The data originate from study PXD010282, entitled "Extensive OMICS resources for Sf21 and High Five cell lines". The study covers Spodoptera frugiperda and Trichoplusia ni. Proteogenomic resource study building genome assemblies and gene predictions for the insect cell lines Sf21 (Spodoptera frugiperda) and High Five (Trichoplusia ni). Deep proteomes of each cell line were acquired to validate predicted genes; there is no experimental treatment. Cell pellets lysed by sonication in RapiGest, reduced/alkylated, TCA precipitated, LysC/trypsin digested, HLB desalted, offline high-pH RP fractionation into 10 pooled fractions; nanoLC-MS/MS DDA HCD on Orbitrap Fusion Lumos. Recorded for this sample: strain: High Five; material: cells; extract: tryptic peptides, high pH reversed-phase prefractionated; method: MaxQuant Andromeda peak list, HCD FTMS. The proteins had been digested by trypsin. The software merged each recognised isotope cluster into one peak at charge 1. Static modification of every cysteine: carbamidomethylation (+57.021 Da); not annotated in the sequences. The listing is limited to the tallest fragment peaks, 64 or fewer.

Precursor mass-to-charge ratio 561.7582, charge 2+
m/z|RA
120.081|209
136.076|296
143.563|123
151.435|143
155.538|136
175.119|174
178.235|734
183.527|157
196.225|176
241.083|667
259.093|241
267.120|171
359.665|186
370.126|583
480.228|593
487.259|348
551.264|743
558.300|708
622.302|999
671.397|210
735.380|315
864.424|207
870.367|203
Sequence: EEELAAAM[Oxidation]SR, probability 99%
PTMs: oxidation on M8 | Formula: C44H75N13O19S | Theoretical neutral mass: 1121.5023 Da | Precursor mass error: -0.4 ppm | Matched intensity: 63% | Bond coverage: 6 of 9 | Order taken from the database: A7-S9
Fragment ions: {"y1+": 175.119, "y4+": 480.228, "y5+": 551.264, "y6+": 622.302, "y7+": 735.380, "y8+": 864.424, "b2+": 259.093, "y6-CH4SO+": 558.300, "b2-H2O+": 241.083, "b3-H2O+": 370.126}